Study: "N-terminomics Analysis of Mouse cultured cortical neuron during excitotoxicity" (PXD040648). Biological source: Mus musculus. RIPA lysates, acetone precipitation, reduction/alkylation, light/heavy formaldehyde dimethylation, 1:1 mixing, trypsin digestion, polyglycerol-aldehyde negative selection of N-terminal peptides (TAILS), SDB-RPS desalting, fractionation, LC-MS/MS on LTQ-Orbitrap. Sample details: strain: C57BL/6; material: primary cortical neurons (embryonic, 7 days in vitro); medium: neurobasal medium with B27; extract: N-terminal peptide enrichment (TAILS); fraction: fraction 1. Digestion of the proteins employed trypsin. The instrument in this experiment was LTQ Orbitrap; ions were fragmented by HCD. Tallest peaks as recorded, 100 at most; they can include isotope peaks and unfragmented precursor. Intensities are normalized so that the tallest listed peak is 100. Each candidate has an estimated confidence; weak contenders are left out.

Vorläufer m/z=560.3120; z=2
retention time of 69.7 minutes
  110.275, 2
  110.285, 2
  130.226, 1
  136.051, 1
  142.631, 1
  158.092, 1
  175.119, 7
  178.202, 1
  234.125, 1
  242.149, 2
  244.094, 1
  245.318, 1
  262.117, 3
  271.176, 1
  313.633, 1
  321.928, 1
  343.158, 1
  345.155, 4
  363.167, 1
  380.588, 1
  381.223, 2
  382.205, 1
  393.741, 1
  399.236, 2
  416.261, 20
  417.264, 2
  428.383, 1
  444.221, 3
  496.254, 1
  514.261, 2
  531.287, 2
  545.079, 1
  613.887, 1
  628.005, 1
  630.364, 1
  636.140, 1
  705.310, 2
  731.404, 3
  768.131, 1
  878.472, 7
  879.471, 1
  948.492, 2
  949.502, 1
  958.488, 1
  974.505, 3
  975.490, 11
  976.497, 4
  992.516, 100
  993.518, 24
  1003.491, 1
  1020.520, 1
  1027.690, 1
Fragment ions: 175.119 is y1 +R, 416.261 is y3 +QI, 531.287 is y4 +D, 731.404 is y6 +TV, 878.472 is y7 +F, 992.516 is y8 +N, 242.149 is b2 +(me2)-VN, 158.092 is y1-NH3, 271.176 is y2-NH3, 399.236 is y3-NH3, 514.261 is y4-NH3, 974.505 is y8-H2O, 975.490 is y8-NH3, 234.125 is int NF-CO, 244.094 is int DQ, 262.117 is int NF, 345.155 is int NFT-H2O, 363.167 is int NFT, 417.264 is y3 isotope, 879.471 is y7 isotope, 976.497 is y8-NH3 isotope, 993.518 is y8 isotope
ID: (me2)-VNFTVDQIR
Estimated confidence: probable, 90%
Molecular formula: C50H82N14O15
Matched intensity: 84%
Backbone bonds with an ion: 6 of 8
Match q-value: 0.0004
Source protein: Elongation factor 2 (Eef2, P58252)
Location: 2-10
Protein's organism: Mus musculus
Observed mass: 1118.609 Da